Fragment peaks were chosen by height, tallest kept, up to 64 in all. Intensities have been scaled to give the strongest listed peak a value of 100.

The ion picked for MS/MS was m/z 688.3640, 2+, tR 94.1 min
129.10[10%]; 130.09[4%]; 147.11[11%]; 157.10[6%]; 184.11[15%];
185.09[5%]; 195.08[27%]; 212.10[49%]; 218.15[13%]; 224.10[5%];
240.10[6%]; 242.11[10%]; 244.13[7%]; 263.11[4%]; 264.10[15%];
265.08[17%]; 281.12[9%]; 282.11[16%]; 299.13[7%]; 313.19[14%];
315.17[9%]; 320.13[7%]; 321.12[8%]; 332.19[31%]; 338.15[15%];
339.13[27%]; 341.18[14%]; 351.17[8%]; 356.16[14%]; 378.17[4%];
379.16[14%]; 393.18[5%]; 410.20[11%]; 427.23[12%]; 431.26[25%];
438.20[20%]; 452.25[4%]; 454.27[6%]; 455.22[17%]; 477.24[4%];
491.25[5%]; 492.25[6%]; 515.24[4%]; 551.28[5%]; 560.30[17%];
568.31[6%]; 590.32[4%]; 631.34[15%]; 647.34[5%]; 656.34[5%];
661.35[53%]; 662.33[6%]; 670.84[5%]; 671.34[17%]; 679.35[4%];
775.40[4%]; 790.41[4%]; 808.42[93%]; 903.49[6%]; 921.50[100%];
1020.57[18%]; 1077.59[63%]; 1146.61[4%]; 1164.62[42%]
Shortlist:
  NPSGVLFTEVNAK [99%]
Modifications: none | Molecular formula: C61H98N16O20 | Calculated mass: 1374.7143 Da | Cleavages seen: 12 of 12 | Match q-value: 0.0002 | From protein: Large ribosomal subunit protein mL57 (MRPL15, P36523) | Position in protein: 51-63 | Species: Saccharomyces cerevisiae | Measured neutral mass: 1374.713 Da
Annotation:
* 129.10 = y1-H2O
* 130.09 = y1-NH3
* 147.11 = y1
* 157.10 = int GV
* 184.11 = a2
* 185.09 = int PS
* 195.08 = b2-NH3
* 212.10 = b2
* 218.15 = y2
* 224.10 = int PSG-H2O
* 242.11 = int PSG
* 244.13 = int SGV
* 281.12 = b3-H2O
* 282.11 = b3-NH3
* 299.13 = b3
* 315.17 = y3-NH3
* 332.19 = y3
* 338.15 = b4-H2O
* 339.13 = b4-NH3
* 341.18 = int PSGV
* 356.16 = b4
* 378.17 = int FTE
* 427.23 = a5
* 431.26 = y4
* 438.20 = b5-NH3
* 452.25 = y8-H2O++
* 454.27 = int PSGVL
* 455.22 = b5
* 477.24 = int FTEV
* 491.25 = int LFTE
* 551.28 = b6-NH3
* 560.30 = y5
* 568.31 = b6
* 631.34 = y12++
* 661.35 = y6
* 679.35 = parent-H2O++
* 790.41 = y7-H2O
* 808.42 = y7
* 903.49 = y8-H2O
* 921.50 = y8
* 1020.57 = y9
* 1077.59 = y10
* 1146.61 = y11-H2O
* 1164.62 = y11

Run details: Species of origin: Saccharomyces cerevisiae. The sample: material: mitochondria. Cleavage enzyme: trypsin. Analysis was carried out on Orbitrap Exploris 480.